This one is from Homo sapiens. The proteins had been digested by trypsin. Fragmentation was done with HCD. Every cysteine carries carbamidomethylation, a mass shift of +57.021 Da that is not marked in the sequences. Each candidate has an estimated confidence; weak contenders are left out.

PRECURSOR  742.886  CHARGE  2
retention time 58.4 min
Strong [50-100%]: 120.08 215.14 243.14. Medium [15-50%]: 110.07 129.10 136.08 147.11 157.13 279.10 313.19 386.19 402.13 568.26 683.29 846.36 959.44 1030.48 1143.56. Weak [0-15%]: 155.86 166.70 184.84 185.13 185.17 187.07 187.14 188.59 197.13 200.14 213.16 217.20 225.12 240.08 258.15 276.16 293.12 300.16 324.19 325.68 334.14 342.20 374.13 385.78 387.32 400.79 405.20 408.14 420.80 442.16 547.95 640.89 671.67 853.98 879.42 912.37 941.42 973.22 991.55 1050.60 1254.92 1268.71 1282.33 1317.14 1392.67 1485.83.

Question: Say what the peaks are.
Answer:
* 147.11 = y1+ +K
* 276.16 = y2+ +E
* 405.20 = y3+ +Q(deam)
* 568.26 = y4+ +Y
* 683.29 = y5+ +D
* 846.36 = y6+ +Y
* 959.44 = y7+ +L
* 1030.48 = y8+ +A
* 1143.56 = y9+ +L
* 243.14 = b2+ +EL
* 342.20 = b3+ +V
* 129.10 = y1-H2O+
* 258.15 = y2-H2O+
* 941.42 = y7-H2O+
* 225.12 = b2-H2O+
* 324.19 = b3-H2O+
* 215.14 = a2+
* 157.13 = internal LA-CO
* 185.13 = internal LA
* 185.17 = internal LV-CO
* 213.16 = internal LV
* 279.10 = internal YD
* 293.12 = internal YQ(deam)
* 408.14 = internal DYQ(deam)
* 442.16 = internal YDY
* 136.08 = Y immonium

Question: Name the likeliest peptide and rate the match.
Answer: ELVLALYDYQ(deam)EK
Match probability: 99%
Alternatives: -

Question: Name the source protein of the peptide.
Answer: Spectrin alpha chain, non-erythrocytic 1 (SPTAN1, Q13813), residues 970 to 981.

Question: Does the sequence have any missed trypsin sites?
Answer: Missed sites: 0.

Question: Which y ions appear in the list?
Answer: y1, y2, y3, y4, y5, y6, y7, y8 and y9.